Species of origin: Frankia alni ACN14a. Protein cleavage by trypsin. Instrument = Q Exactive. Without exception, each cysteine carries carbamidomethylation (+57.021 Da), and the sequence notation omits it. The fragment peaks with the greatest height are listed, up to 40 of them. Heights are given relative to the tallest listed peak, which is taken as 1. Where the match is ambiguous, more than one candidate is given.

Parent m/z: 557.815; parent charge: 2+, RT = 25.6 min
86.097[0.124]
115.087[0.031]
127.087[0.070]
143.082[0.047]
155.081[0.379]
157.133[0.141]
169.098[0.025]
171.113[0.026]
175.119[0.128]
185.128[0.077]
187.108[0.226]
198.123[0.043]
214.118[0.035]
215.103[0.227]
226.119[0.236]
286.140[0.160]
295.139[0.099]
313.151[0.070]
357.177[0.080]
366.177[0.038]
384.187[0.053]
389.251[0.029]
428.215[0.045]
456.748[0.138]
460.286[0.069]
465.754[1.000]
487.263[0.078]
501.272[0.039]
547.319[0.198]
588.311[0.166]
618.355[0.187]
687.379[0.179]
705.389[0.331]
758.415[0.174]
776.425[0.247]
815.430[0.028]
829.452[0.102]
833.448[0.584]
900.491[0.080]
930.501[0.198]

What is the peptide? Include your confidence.
  LAPGASASATLR [very strong]

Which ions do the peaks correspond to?
86.097 -> immonium L/I, 127.087 -> internal PG-CO, 155.081 -> internal PG, 157.133 -> a2, 169.098 -> internal AP, 175.119 -> y1, 185.128 -> b2, 226.119 -> internal APG, 313.151 -> internal PGAS, 384.187 -> internal PGASA, 389.251 -> y3, 456.748 -> y10-H2O^2+, 460.286 -> y4, 465.754 -> y10^2+, 501.272 -> y11^2+, 547.319 -> y5, 618.355 -> y6, 687.379 -> y7-H2O, 705.389 -> y7, 758.415 -> y8-H2O, 776.425 -> y8, 815.430 -> y9-H2O, 833.448 -> y9, 930.501 -> y10
Further peaks fit a co-eluting peptide: DVAAAVTPNTR/2 at m/z 557.80, with 215.103 -> b2, 286.140 -> b3, 357.177 -> b4, 428.215 -> b5, 487.263 -> y4, 588.311 -> y5, 829.452 -> y8, 900.491 -> y9